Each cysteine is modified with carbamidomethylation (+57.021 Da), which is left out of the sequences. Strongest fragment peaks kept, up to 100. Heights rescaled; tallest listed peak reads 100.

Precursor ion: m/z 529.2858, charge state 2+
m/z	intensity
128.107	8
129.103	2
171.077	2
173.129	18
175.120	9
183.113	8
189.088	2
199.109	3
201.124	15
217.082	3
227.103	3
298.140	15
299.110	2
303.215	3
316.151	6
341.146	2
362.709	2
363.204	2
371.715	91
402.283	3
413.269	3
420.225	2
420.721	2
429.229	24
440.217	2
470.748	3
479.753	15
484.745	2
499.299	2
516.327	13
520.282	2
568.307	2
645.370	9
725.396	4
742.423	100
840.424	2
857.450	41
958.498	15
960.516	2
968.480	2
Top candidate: VTDPENVKR
Chance of being right: 0.99
Formula: C44H76N14O16
Theoretical neutral mass: 1056.5564 Da
Error: +0.6 ppm
Intensity explained: 95%
Backbone bonds with an ion: 8 of 8
Taxon: Homo sapiens
Peaks accounted for:
* 173.129 = a2
* 175.120 = y1
* 183.113 = b2-H2O
* 189.088 = internal TD-CO
* 199.109 = internal PE-CO
* 201.124 = b2
* 217.082 = internal TD
* 227.103 = internal PE
* 298.140 = b3-H2O
* 303.215 = y2
* 316.151 = b3
* 341.146 = internal PEN
* 362.709 = y6-H2O²⁺
* 363.204 = y6-NH3²⁺
* 371.715 = y6²⁺
* 402.283 = y3
* 420.225 = y7-H2O²⁺
* 429.229 = y7²⁺
* 440.217 = internal PENV
* 470.748 = y8-H2O²⁺
* 479.753 = y8²⁺
* 499.299 = y4-NH3
* 516.327 = y4
* 520.282 = precursor-H2O²⁺
* 568.307 = internal PENVK
* 645.370 = y5
* 725.396 = y6-NH3
* 742.423 = y6
* 840.424 = y7-NH3
* 857.450 = y7
* 958.498 = y8

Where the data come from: The material is from Homo sapiens. Fragmentation | HCD.